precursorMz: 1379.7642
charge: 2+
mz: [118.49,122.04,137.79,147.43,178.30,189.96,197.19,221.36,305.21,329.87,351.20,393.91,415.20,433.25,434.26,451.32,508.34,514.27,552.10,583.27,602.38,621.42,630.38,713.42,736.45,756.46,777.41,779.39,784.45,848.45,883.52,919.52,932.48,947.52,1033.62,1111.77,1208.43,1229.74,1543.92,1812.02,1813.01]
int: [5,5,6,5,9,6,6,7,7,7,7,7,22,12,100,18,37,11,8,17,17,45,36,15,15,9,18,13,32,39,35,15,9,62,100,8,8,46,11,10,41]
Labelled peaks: 451.32: y1 +K(tmtpro), 508.34: y2 +G, 621.42: y3 +L, 736.45: y4 +D, 1033.62: y7 +PSL, 1229.74: y9 +PV, 1812.02: y15, 434.26: b1 +(tmtpro)-E, 630.38: b3 +PV, 777.41: b4 +M(ox), 848.45: b5 +A, 947.52: b6 +V, 713.42: b4-CH4SO, 784.45: b5-CH4SO, 883.52: b6-CH4SO, 602.38: a3, 919.52: a6, 415.20: internal PVM(ox)A, 514.27: internal PVM(ox)AV, 583.27: internal PGDLAE, 305.21: whole tag
Peptide: (tmtpro)-EPVM(ox)AVPGDLAEPVPSLDLGK(tmtpro)
Estimated confidence: 99%
Mods: a TMTpro tag on the N-terminus, oxidation on M4 and a TMTpro tag on K21; Source protein: Myozenin-3 (Myoz3, Q8R4E4); Taxon: Mus musculus

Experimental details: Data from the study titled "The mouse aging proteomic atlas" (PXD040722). The sample was sourced from Mus musculus. Sample details: strain: C57BL/6J; genotype: wild type; mixed in run: ages 6, 15, 24 and 30 months. The protease used was trypsin. Acquisition was done on Orbitrap Fusion Lumos.